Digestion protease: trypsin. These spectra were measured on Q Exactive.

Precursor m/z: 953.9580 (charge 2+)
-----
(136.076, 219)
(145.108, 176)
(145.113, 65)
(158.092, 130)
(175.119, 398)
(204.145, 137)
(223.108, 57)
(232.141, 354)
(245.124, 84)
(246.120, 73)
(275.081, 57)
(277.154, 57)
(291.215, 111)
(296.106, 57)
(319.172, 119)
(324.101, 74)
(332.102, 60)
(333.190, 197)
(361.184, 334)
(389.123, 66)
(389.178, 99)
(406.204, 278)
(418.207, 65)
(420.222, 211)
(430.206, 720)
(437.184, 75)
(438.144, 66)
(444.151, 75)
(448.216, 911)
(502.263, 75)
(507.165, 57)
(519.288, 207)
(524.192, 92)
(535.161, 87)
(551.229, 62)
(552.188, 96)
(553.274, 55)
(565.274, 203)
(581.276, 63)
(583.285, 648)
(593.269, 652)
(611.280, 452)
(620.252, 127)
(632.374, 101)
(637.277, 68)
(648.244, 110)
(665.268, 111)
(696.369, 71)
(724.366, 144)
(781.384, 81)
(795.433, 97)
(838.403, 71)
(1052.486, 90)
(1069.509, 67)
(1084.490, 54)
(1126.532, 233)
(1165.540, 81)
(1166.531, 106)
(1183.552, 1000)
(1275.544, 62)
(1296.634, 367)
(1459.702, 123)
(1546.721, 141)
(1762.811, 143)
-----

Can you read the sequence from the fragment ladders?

With a charge of 2+, the precursor at m/z 953.9580 amounts to 1905.901 Da as a neutral molecule.

y ladder, read from the C-terminal end, beginning with water plus a proton (19.018):
y1 175.119: +156.101 = R
y3 319.172: +144.053 = maybe G + S; order not shown
y4 406.204: +87.032 = S
y5 519.288: +113.084 = L/I
y6 632.374: +113.086 = L/I
y7 795.433: +163.059 = Y
y9 1069.509: +274.076 = maybe C(+57.02) + N; order not shown
y10 1126.532: +57.023 = G
y11 1183.552: +57.020 = G
y12 1296.634: +113.082 = L/I
y13 1459.702: +163.068 = Y
y14 1546.721: +87.019 = S
What remains between the final y ion and the whole peptide (MH+)? 360.19 = maybe D + T, or E + S, after taking off the terminal +144.10; order not shown

b series, read from the N-terminus, starting from a proton (1.007):
b1 232.141: +231.134 = S with the terminal +144.10
b2 361.184: +129.043 = E
b3 448.216: +87.032 = S
b4 611.280: +163.064 = Y
b5 724.366: +113.086 = L/I
b6 781.384: +57.018 = G
b7 838.403: +57.019 = G
b? 1275.544: +437.141 = an unresolved gap

Result: [iTRAQ4plex]-SESYLGG(274.076 Da)YLLS(144.053 Da)R, incomplete where a mass is shown. Read L as L or I.

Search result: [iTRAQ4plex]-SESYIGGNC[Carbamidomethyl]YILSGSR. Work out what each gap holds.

274.076: NC[Carbamidomethyl], 274.074 by calculation
144.053: GS, 144.053 by calculation
The whole peptide comes to 1905.901 Da, against 1905.901 measured.

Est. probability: 99%
Matched peaks:
136.08  Imm-Y
145.11  cleaved tag
158.09  y1-NH3
175.12  y1
204.15  a1
232.14  b1
245.12  y2-NH3
275.08  NC[Carbamidomethyl] internal
277.15  YI internal
296.11  C[Carbamidomethyl]Y-CO internal
319.17  y3
324.10  C[Carbamidomethyl]Y internal
332.10  GNC[Carbamidomethyl] internal
333.19  a2
361.18  b2
389.12  GGNC[Carbamidomethyl] internal
389.18  y4-NH3
406.20  y4
420.22  a3
430.21  b3-H2O
437.18  C[Carbamidomethyl]YI internal
438.14  NC[Carbamidomethyl]Y internal
448.22  b3
502.26  y5-NH3
519.29  y5
551.23  NC[Carbamidomethyl]YI internal
583.29  a4
593.27  b4-H2O
611.28  b4
632.37  y6
696.37  a5
724.37  b5
781.38  b6
795.43  y7
838.40  b7
1052.49  y9-NH3
1069.51  y9
1126.53  y10
1165.54  y11-H2O
1166.53  y11-NH3
1183.55  y11
1275.54  b10
1296.63  y12
1459.70  y13
1546.72  y14